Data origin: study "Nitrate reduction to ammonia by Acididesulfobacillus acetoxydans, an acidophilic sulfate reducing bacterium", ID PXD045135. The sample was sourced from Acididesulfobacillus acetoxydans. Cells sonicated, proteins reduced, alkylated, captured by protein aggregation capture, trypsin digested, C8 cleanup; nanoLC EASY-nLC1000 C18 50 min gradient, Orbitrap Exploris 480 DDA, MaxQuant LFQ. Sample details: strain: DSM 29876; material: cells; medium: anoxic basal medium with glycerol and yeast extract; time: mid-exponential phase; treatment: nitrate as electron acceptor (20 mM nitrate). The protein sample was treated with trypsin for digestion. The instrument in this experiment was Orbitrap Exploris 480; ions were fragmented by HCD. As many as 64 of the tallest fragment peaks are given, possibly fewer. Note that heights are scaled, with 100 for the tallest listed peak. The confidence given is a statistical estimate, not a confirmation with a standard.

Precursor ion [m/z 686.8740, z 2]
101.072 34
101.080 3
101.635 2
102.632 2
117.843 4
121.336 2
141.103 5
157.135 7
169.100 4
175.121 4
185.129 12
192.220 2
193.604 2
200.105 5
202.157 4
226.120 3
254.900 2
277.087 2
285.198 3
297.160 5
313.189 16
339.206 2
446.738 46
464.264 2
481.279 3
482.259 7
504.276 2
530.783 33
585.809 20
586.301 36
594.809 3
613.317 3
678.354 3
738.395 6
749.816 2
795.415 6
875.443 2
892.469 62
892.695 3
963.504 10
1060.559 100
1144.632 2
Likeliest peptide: LAQPAPGPHEVTR (very strong)
PTMs: none
Chemical formula: C60H97N19O18
Mass error: +5.5 ppm
Share of listed intensity explained: 91%
Taxon: Acididesulfobacillus acetoxydans
Precursor neutral mass: 1371.733 Da
Ion assignments: {"y1+": 175.121, "y4+": 504.276, "y6+": 738.395, "y7+": 795.415, "y8+": 892.469, "y8++": 446.738, "y9+": 963.504, "y9++": 482.259, "y10+": 1060.559, "y10++": 530.783, "y11++": 594.809, "b2+": 185.129, "b3+": 313.189, "b5+": 481.279, "y8-NH3+": 875.443, "y11-H2O++": 585.809, "y11-NH3++": 586.301, "a2+": 157.135, "precursor-NH3++": 678.354, "internal PA-CO": 141.103, "internal PA": 169.100, "internal AQ": 200.105, "internal QP": 226.120, "internal AQP": 297.160, "Q immonium": 101.072}